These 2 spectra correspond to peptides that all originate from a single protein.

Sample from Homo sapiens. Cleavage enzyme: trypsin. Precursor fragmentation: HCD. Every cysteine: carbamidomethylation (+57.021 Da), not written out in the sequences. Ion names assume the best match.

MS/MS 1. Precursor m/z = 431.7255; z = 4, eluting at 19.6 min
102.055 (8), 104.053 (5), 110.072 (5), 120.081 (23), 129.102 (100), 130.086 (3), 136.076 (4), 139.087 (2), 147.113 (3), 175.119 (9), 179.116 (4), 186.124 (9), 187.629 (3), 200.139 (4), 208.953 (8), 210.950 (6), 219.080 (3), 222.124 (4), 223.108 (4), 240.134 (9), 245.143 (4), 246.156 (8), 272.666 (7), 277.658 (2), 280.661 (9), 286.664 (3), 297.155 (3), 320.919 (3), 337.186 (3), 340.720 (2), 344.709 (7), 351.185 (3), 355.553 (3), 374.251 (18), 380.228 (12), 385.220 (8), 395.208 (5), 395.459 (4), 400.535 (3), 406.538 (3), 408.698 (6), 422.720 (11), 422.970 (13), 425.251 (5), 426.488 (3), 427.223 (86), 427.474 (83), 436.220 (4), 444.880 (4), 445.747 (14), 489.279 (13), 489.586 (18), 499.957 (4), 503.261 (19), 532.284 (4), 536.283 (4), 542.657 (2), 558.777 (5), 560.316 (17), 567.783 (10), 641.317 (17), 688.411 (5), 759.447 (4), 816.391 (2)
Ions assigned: 175.119: y1 | 246.156: y2 | 374.251: y3 | 187.629: y3²⁺ | 489.279: y4 | 245.143: y4²⁺ | 560.316: y5 | 280.661: y5²⁺ | 688.411: y6 | 344.709: y6²⁺ | 759.447: y7 | 380.228: y7²⁺ | 445.747: y8²⁺ | 503.261: y9²⁺ | 567.783: y10²⁺ | 641.317: y11²⁺ | 489.586: y13³⁺ | 532.284: y14³⁺ | 179.116: y3-NH3²⁺ | 558.777: y10-H2O²⁺ | 240.134: b2-H2O | 297.155: b3-H2O | 425.251: b4-H2O | 286.664: b5-H2O²⁺ | 351.185: b6-H2O²⁺ | 816.391: b7-H2O | 408.698: b7-H2O²⁺ | 102.055: a1 | 427.223: parent-H2O⁴⁺ | 427.474: parent-NH3⁴⁺ | 186.124: internal KG | 200.139: internal AK | 104.053: immonium M | 120.081: immonium F
ID: EKGKFEDMAKADKAR
Probability: 99%

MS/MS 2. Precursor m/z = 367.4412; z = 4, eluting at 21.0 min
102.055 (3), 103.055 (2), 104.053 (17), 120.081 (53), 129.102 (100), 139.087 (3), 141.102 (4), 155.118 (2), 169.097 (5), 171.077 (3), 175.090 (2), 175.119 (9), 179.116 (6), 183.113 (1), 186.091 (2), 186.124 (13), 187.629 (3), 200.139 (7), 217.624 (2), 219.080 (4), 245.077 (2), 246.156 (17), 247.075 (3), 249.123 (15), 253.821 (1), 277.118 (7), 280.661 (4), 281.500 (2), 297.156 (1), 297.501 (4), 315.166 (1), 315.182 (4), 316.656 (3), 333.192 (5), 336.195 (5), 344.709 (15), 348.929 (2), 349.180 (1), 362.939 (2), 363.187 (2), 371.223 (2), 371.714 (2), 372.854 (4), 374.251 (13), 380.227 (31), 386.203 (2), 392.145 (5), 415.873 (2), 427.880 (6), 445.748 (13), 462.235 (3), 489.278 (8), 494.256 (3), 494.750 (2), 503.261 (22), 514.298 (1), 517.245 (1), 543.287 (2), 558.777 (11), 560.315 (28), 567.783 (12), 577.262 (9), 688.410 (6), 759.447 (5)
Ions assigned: 175.119: y1 | 246.156: y2 | 374.251: y3 | 187.629: y3²⁺ | 489.278: y4 | 560.315: y5 | 280.661: y5²⁺ | 688.410: y6 | 344.709: y6²⁺ | 759.447: y7 | 380.227: y7²⁺ | 253.821: y7³⁺ | 445.748: y8²⁺ | 297.501: y8³⁺ | 503.261: y9²⁺ | 567.783: y10²⁺ | 427.880: y11³⁺ | 186.124: b2 | 333.192: b3 | 462.235: b4 | 577.262: b5 | 179.116: y3-NH3²⁺ | 543.287: y5-NH3 | 336.195: y6-NH3²⁺ | 371.223: y7-H2O²⁺ | 371.714: y7-NH3²⁺ | 494.256: y9-H2O²⁺ | 494.750: y9-NH3²⁺ | 558.777: y10-H2O²⁺ | 169.097: b2-NH3 | 315.182: b3-H2O | 362.939: parent-H2O⁴⁺ | 363.187: parent-NH3⁴⁺ | 200.139: internal AK | 219.080: internal DM-CO | 245.077: internal ED | 247.075: internal DM | 249.123: internal FE-CO | 277.118: internal FE | 315.166: internal KAD | 386.203: internal AKAD | 392.145: internal FED | 102.055: immonium E | 104.053: immonium M | 120.081: immonium F
ID: GKFEDMAKADKAR
Probability: 99%

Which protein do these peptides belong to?
High mobility group protein B1 (HMGB1, P09429).

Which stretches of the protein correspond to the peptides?
EKGKFEDMAKADKAR (56-70), GKFEDMAKADKAR (58-70).

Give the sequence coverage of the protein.
Coverage 7% (15/215 residues).